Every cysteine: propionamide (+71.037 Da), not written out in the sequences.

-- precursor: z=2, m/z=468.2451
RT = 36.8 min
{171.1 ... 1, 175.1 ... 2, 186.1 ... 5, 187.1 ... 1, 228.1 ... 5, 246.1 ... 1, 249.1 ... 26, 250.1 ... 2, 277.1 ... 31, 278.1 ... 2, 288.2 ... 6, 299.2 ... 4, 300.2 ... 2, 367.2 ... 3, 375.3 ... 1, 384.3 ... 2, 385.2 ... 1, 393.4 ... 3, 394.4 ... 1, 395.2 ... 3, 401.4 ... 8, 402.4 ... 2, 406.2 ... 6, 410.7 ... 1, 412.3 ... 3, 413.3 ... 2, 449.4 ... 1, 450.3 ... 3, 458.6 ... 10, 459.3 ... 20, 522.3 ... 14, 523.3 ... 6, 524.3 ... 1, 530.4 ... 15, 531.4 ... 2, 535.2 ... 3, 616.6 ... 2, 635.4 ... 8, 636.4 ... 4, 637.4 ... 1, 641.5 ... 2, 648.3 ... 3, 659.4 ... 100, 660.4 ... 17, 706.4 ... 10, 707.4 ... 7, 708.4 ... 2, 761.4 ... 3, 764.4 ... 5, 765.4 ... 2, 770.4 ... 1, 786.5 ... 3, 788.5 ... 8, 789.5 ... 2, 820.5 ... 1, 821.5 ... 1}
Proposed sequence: FEEEILR (0.99)
Modified residues: none; Molecular formula: C42H66N10O14; Monoisotopic mass: 934.4760 Da; Intensity explained: 66%; Bonds covered: 6 of 6; Order taken from the database: none
Peak annotations:
  175.1 y1
  249.1 a2
  277.1 b2
  288.2 y2
  401.4 y3
  402.4 y3 iso1
  406.2 b3
  459.3 precursor-H2O 2+
  530.4 y4
  531.4 y4 iso1
  535.2 b4
  648.3 b5
  659.4 y5
  660.4 y5 iso1
  761.4 b6
  788.5 y6
  789.5 y6 iso1

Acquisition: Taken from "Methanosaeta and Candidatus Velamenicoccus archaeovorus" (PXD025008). Proteins were proteolysed with trypsin. MS instrument: LTQ Orbitrap Velos | fragmentation: CID. Fragment m/z values are accurate only to about 0.5.